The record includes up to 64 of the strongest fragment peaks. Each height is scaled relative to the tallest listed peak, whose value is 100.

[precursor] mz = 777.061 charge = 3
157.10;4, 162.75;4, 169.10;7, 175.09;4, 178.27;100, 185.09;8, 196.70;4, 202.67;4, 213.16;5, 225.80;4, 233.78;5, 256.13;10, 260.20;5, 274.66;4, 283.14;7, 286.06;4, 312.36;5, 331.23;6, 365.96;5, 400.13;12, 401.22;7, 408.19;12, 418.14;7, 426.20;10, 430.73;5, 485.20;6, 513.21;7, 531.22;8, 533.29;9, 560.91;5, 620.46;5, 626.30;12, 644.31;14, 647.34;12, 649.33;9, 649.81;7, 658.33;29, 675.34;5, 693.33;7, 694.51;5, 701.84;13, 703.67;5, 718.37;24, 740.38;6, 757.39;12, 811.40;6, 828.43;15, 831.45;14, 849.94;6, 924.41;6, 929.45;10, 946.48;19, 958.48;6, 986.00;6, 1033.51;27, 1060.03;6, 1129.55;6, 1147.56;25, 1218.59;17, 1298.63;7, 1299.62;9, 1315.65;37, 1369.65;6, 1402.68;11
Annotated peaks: y2 +LK = 260.20, y3 +A = 331.23, y5 +SD = 533.29, y6 +N = 647.34, y7 +A = 718.37, y8 +L = 831.45, y9 +D = 946.48, y10 +S = 1033.51, y11 +N = 1147.56, y12 +A = 1218.59, y13 +P = 1315.65, y13²⁺ = 658.33, y14 +S = 1402.68, y14²⁺ = 701.84, b3 +E(+14.02)NC(+57.02) = 418.14, b4 +L = 531.22, b5 +I = 644.31, b6 +L = 757.39, b7 +A = 828.43, y9-NH3 = 929.45, y11-H2O = 1129.55, y13-NH3 = 1298.63, y13-H2O²⁺ = 649.33, y13-NH3²⁺ = 649.81, y14-NH3²⁺ = 693.33, b3-H2O = 400.13, b4-H2O = 513.21, b5-H2O = 626.30, b7-NH3 = 811.40, internal SP-CO = 157.10, internal PA = 169.10, internal SP = 185.09, internal SPA = 256.13, internal PAN = 283.14, internal PANSD = 485.20
Suggested sequence: E(+14.02)NC(+57.02)LILAVSPANSDLANSDALK - 90%
Mods: methylation on E1 and carbamidomethylation on C3; Share of listed intensity explained: 62%; Neutral mass: 2328.161 Da; Stretches of unproven order: E1-C3, S18-D19, L21-K22

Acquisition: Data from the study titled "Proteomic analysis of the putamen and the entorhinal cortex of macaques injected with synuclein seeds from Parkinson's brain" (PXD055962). Recorded for this sample: organism: Papio (baboon). Enzymatic digestion was performed using trypsin. The spectra come from Orbitrap Fusion Lumos, and fragmentation was by HCD.